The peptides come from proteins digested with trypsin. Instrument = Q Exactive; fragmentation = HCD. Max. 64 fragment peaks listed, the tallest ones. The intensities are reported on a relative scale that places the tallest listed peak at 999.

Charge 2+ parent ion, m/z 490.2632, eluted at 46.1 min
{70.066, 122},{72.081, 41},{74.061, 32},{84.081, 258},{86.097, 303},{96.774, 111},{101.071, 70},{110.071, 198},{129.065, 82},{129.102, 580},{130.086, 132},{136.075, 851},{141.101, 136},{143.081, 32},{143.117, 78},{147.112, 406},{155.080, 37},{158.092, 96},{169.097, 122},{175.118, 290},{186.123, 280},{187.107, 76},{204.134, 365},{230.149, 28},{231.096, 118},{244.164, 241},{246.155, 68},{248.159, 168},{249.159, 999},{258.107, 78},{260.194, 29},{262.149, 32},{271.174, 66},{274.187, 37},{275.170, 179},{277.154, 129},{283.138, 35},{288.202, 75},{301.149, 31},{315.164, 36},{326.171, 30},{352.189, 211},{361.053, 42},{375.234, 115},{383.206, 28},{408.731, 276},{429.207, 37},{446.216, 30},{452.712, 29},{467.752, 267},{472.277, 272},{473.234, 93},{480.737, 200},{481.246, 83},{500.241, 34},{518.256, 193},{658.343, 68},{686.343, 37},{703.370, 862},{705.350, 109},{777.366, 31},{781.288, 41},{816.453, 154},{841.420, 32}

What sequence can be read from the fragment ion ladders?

For precursor m/z 490.2632 and charge 2+: neutral mass 978.512 Da.

The y-ion series, read from the C-terminus, with a start of 19.018 (water plus a proton):
y1 147.112: +128.094 = K
y2 204.134: +57.022 = G
y3 275.170: +71.036 = A
y5 518.256: +243.086 = possibly D + Q, or E + N, or G + W (order not shown)
y6 703.370: +185.114 = K(+57.02)
y7 816.453: +113.083 = L/I
Whole peptide (MH+) minus the last y ion: 163.07 = Y

b ions, from the N-terminus, starting at a proton (1.007):
b2 277.154: +276.147 = possibly L/I + Y (order not shown)
b 705.350: +428.196 = an unresolved gap
How far from the last b ion to MH+ minus water? 256.16 = possibly K + Q (order not shown)

Partial sequence: YLK(cam){243.086}AGK. L is written for L/I.

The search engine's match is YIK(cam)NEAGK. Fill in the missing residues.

- NE: calculated 243.086, observed 243.086
Calculated mass 978.513 Da; observed 978.512 Da.

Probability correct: 0.90
Fragment ions:
84.081	immonium K-NH3
86.097	immonium L/I
101.071	internal AG-CO
129.065	internal AG
129.102	y1-H2O
130.086	y1-NH3
136.075	immonium Y
147.112	y1
186.123	y2-H2O
187.107	y2-NH3
204.134	y2
249.159	a2
258.107	internal EAG
275.170	y3
277.154	b2
352.189	y6++
408.731	y7++
429.207	internal K(cam)NE
500.241	y5-H2O
518.256	y5
686.343	y6-NH3
703.370	y6
705.350	b5
816.453	y7